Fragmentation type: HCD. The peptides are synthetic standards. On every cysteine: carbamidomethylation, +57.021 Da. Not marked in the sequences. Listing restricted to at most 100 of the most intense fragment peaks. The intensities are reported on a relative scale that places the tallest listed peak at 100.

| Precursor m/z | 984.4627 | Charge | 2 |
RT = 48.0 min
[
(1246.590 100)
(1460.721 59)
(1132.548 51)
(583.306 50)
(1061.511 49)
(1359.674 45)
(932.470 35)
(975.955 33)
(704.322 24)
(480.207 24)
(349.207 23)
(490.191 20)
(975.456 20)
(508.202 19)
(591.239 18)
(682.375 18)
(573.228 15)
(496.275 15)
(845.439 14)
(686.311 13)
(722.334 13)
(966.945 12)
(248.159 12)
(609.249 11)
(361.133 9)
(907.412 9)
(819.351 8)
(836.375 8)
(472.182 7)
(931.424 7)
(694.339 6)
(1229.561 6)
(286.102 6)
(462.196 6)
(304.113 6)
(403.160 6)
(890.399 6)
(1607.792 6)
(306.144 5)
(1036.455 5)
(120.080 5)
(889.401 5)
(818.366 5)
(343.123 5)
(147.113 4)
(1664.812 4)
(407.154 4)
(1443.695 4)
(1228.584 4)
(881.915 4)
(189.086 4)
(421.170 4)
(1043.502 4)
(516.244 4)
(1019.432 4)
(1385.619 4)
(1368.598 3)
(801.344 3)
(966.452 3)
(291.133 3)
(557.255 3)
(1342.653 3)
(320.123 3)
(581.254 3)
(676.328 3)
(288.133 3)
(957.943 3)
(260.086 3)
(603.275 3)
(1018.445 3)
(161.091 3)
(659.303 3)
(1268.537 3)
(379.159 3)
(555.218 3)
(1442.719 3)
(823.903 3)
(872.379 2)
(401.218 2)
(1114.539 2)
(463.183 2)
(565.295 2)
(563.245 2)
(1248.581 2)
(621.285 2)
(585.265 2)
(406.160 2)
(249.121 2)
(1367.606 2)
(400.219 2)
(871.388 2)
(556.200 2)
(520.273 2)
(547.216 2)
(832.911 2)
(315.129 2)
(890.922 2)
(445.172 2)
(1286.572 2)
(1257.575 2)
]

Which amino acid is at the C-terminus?
That is lysine (K).

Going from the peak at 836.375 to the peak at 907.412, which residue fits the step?
Observed 71.037, residue mass 71.037, matched to alanine (A).

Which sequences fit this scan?
TSDGFTLNAESYVSFTTK (confident, 99%)

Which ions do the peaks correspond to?
120.080,imm. F
147.113,y1
161.091,a2
189.086,b2
248.159,y2
249.121,internal FT
260.086,internal SDG
286.102,b3-H2O
288.133,internal GFT-H2O
304.113,b3
306.144,internal GFT
315.129,internal NAE
320.123,internal DGF
343.123,b4-H2O
349.207,y3
361.133,b4
400.219,internal TLNA
407.154,internal SDGF
421.170,internal DGFT
480.207,a5
490.191,b5-H2O
496.275,y4
508.202,b5
565.295,y5-H2O
581.254,a6
583.306,y5
591.239,b6-H2O
609.249,b6
682.375,y6
694.339,a7
704.322,b7-H2O
722.334,b7
818.366,b8-H2O
819.351,b8-NH3
823.903,y15-H2O++
832.911,y15++
836.375,b8
845.439,y7
881.915,y16-NH3++
889.401,b9-H2O
907.412,b9
932.470,y8
975.456,parent-H2O++
975.955,parent-NH3++
1018.445,b10-H2O
1019.432,b10-NH3
1036.455,b10
1043.502,y9-H2O
1061.511,y9
1114.539,y10-H2O
1132.548,y10
1228.584,y11-H2O
1229.561,y11-NH3
1246.590,y11
1268.537,b12-H2O
1342.653,y12-NH3
1359.674,y12
1367.606,b13-H2O
1368.598,b13-NH3
1385.619,b13
1442.719,y13-H2O
1443.695,y13-NH3
1460.721,y13
1607.792,y14
1664.812,y15

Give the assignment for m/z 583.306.
The peak at m/z 583.306 is assigned to y5, which represents the last 5 residues (SFTTK), charge 1+.

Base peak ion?
At m/z 1246.590: y11, corresponding to the last 11 residues (NAESYVSFTTK), charge 1+.

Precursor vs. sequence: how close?
The theoretical m/z is 984.4653, which gives an error of -2.6 ppm.